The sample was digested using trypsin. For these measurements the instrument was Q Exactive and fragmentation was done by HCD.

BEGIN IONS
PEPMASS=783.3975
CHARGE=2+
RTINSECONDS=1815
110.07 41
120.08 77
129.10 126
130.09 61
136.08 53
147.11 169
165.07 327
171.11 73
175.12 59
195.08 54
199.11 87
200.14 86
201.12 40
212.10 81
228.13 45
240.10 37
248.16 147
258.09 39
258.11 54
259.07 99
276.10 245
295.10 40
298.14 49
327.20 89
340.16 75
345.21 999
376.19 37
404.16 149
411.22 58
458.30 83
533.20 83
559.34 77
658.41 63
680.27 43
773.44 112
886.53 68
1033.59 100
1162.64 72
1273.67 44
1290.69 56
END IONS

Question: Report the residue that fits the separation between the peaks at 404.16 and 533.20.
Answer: It works out to 129.04, which fits glutamate (E) (residue mass 129.04).

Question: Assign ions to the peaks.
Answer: 120.08 [imm. F] | 129.10 [y1-H2O] | 130.09 [y1-NH3] | 147.11 [y1] | 171.11 [internal PT-CO] | 199.11 [internal PT] | 201.12 [internal VT] | 212.10 [b2-CH4SO] | 240.10 [internal QE-H2O] | 248.16 [y2] | 258.09 [b2-H2O] | 258.11 [internal QE] | 259.07 [b2-NH3] | 276.10 [b2] | 327.20 [y3-H2O] | 340.16 [b3-CH4SO] | 345.21 [y3] | 376.19 [internal FID] | 404.16 [b3] | 458.30 [y4] | 533.20 [b4] | 559.34 [y5] | 658.41 [y6] | 680.27 [b5] | 773.44 [y7] | 886.53 [y8] | 1033.59 [y9] | 1162.64 [y10] | 1273.67 [y11-NH3] | 1290.69 [y11]

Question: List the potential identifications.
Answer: M(ox)QQEFIDVTIPTK (high)

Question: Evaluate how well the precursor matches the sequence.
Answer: The expected m/z is 783.3976, making the error -0.2 ppm.

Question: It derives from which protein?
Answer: Phenylalanine--tRNA ligase alpha subunit (pheS, F4LW88, Tepidanaerobacter acetatoxydans), residues 88 to 100.